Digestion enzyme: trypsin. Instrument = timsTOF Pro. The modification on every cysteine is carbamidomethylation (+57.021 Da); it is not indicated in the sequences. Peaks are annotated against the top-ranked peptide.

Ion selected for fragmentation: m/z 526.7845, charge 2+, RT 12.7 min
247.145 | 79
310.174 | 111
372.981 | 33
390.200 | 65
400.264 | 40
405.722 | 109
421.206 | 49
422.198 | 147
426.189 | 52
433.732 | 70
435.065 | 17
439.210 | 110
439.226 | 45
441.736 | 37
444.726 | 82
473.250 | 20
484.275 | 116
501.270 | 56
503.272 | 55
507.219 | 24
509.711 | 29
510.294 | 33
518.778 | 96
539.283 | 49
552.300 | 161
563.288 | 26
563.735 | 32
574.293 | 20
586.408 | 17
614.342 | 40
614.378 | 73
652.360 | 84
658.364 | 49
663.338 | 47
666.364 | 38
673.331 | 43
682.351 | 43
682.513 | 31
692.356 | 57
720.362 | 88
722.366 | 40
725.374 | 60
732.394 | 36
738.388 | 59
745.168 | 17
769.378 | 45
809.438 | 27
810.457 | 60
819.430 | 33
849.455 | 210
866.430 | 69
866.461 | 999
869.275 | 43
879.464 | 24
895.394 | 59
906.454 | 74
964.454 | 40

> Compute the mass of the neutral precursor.
Evaluating 2 × (m/z − 1.00728) gives 1051.554 Da.

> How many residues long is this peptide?
A total of 9 residues.

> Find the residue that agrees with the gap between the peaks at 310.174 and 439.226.
The gap amounts to 129.052; the matching residue is glutamate (E) at residue mass 129.043.

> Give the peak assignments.
866.461 y7+ | 552.300 y4+ | 422.198 y3-NH3+ | 310.174 y2+ | 444.726 b8-H2O++ | 906.454 b8+ | 433.732 y7++ | 725.374 b7-H2O+ | 501.270 b5+ | 421.206 y3-H2O+ | 663.338 y5-H2O+ | 439.226 y3+ | 614.342 b6+ | 809.438 y6+

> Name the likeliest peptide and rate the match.
* SVGKEIEYK	0.99

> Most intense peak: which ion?
m/z 866.461 is y7+: the last 7 residues (GKEIEYK), charge 1+.

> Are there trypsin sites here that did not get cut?
Yes; the enzyme missed 1, after K4.

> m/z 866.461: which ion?
m/z: 866.461 | Ion: y7+ | Description: the last 7 residues (GKEIEYK), charge 1+